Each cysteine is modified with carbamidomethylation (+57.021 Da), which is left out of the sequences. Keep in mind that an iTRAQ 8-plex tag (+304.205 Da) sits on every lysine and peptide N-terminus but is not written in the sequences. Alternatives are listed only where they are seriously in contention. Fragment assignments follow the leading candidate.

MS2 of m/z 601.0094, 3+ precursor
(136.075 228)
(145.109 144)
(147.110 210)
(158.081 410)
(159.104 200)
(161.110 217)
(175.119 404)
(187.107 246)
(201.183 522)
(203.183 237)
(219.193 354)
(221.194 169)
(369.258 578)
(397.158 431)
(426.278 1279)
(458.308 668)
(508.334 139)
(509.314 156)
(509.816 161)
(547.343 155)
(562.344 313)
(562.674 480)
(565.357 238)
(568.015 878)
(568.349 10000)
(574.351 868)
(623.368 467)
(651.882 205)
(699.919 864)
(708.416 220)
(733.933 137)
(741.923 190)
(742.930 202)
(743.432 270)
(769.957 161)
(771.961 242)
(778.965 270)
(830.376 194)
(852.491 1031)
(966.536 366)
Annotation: 175.119 -> y1, 369.258 -> b1²⁺, 426.278 -> b2²⁺, 458.308 -> y4, 509.314 -> b4-H3PO4²⁺, 509.816 -> b4-H3PO4²⁺ isotope, 568.349 -> prec-H3PO4³⁺, 623.368 -> b6-H3PO4²⁺, 651.882 -> b7-H3PO4²⁺, 708.416 -> b8-H3PO4²⁺, 852.491 -> y8-H3PO4, 966.536 -> y9-H3PO4
Match: KNPS[+79.9663]LDGLLR, probability 99%
Elemental formula: C62[13C]14H134N21[15N]2O24P
Error: -3.1 ppm
Explained intensity: 63%
Bonds covered: 4 of 9
Observed mass: 1800.006 Da

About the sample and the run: The sample was obtained from Phaeodactylum tricornutum. Recorded for this sample: material: cells; fraction: fraction 4. Source instrument: LTQ Orbitrap Velos.